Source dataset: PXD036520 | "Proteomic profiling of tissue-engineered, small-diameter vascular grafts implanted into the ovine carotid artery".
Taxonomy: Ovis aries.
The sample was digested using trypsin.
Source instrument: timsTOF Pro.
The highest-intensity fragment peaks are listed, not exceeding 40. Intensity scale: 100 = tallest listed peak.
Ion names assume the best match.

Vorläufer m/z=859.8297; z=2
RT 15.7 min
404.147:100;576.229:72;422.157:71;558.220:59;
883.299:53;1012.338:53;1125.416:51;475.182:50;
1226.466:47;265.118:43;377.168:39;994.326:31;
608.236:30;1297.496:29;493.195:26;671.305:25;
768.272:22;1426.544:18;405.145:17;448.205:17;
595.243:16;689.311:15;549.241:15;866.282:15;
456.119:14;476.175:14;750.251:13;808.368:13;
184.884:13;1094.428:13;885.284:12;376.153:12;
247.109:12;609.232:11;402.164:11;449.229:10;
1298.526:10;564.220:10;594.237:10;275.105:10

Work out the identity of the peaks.
377.168 = y3 +KDD, 448.205 = y4 +A, 608.236 = y5 +C[Carbamidomethyl], 768.272 = y6 +C[Carbamidomethyl], 883.299 = y7 +D, 1012.338 = y8 +E, 1125.416 = y9 +L, 1226.466 = y10 +T, 1297.496 = y11 +A, 1426.544 = y12 +E, 422.157 = b3 +EYE, 493.195 = b4 +A, 594.237 = b5 +T, 750.251 = y6-H2O, 866.282 = y7-NH3, 994.326 = y8-H2O, 275.105 = b2-H2O, 404.147 = b3-H2O, 475.182 = b4-H2O, 576.229 = b5-H2O, 689.311 = b6-H2O, 265.118 = a2

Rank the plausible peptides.
1. EYEATLEDC[Carbamidomethyl]C[Carbamidomethyl]AKDD (0.99)

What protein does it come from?
Albumin (ALB, A0AC11AW34), residues 375 to 388.